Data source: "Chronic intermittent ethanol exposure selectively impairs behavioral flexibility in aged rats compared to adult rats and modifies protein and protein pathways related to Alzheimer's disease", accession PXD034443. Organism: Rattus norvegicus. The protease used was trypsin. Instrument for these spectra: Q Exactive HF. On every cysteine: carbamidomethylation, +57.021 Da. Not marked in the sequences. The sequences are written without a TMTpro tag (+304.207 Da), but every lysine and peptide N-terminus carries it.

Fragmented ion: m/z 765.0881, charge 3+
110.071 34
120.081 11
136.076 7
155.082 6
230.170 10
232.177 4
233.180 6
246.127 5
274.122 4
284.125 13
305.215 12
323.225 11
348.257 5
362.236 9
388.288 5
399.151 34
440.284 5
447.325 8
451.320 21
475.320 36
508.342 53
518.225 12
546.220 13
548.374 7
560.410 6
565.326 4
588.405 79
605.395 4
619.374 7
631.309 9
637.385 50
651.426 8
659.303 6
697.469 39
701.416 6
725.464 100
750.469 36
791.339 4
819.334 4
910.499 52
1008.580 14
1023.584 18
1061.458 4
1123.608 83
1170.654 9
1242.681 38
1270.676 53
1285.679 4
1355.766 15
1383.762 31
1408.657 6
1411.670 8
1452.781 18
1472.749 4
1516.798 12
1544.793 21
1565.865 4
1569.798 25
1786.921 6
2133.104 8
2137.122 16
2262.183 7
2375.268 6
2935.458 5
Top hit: GIIHPGEDFLCLEGK - 0.50; or GILHPGEDFLCLEGK - 0.50
Peak identities (best match): 725.464 (b4), 1123.608 (b8), 588.405 (b3), 508.342 (y2), 1270.676 (b9), 910.499 (y5), 637.385 (y3), 697.469 (a4), 1242.681 (a9), 750.469 (y4), 475.320 (b2), 399.151 (int. PGED), 110.071 (imm(H)), 1383.762 (b10), 451.320 (y1), 1023.584 (y6), 1355.766 (a10), 1008.580 (b7), 546.220 (int. PGEDF), 284.125 (int. PGE), 305.215 (intact tag), 120.081 (imm(F)), 1170.654 (y7), 362.236 (b1), 447.325 (a2), 619.374 (y3-H2O), 155.082 (int. PG), 560.410 (a3), 659.303 (int. PGEDFL), 246.127 (int. LC-CO), 1285.679 (y8), 274.122 (int. LC)